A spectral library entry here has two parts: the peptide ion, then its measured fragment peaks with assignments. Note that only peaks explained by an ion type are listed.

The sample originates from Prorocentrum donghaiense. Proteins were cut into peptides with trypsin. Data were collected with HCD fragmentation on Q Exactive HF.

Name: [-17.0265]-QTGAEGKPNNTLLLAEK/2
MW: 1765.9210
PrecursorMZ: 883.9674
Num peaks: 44
101.071 3 Imm-Q
102.055 3 Imm-E
129.066 4 int GA
129.102 100 y1-H2O
130.086 18 y1-NH3
147.113 40 y1
185.128 3 int LA
186.123 44 int GK
195.077 4 b2-H2O
201.086 11 int AE
227.176 3 int LL
252.097 7 b3-H2O
258.108 15 int GAE
258.144 22 y2-H2O
270.107 12 b3
276.154 24 y2
297.155 12 int EGK-H2O
313.149 43 a4
315.128 7 int GAEG
315.165 10 int EGK
326.144 2 int PNN
341.145 57 b4
347.191 44 y3
427.189 4 int PNNT
460.275 29 y4
470.186 17 b5
509.194 4 b6-H2O
527.210 9 b6
540.275 4 int PNNTL
573.362 16 y5
653.357 11 int PNNTLL
686.442 7 y6
749.418 8 y14++
787.490 3 y7
866.396 3 b9
901.535 3 y8
1063.475 2 b11-H2O
1081.491 3 b11
1095.597 3 y10-NH3
1112.628 97 y10
1194.563 9 b12
1240.731 3 y11
1297.734 8 y12
1307.641 8 b13
How sure: almost certain, 99%

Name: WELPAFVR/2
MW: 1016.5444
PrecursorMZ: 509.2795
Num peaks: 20
102.055 10 Imm-E
120.081 52 Imm-F
141.102 5 int PA-CO
158.092 5 y1-NH3
159.091 52 Imm-W
169.097 12 int PA
175.118 33 y1
215.139 16 int EL-CO
219.112 6 int AF
243.135 10 int EL
288.134 25 a2
316.128 50 b2
316.166 9 int PAF
415.233 4 int PAFV
421.254 6 y3
492.292 8 y4
589.344 100 y5
702.427 47 y6
813.457 7 y7-H2O
831.468 25 y7
How sure: almost certain, 99%

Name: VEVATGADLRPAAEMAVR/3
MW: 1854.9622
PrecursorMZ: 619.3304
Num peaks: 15
102.055 11 Imm-E
104.053 6 Imm-M
175.119 35 y1
201.123 88 a2
229.118 100 b2
244.092 5 int GAD
328.188 12 b3
476.265 9 y4
557.312 20 y10++
678.857 5 y13++
729.378 10 y14++
764.896 15 y15++
814.435 19 y16++
844.433 20 y8
878.952 5 y17++
How sure: almost certain, 99%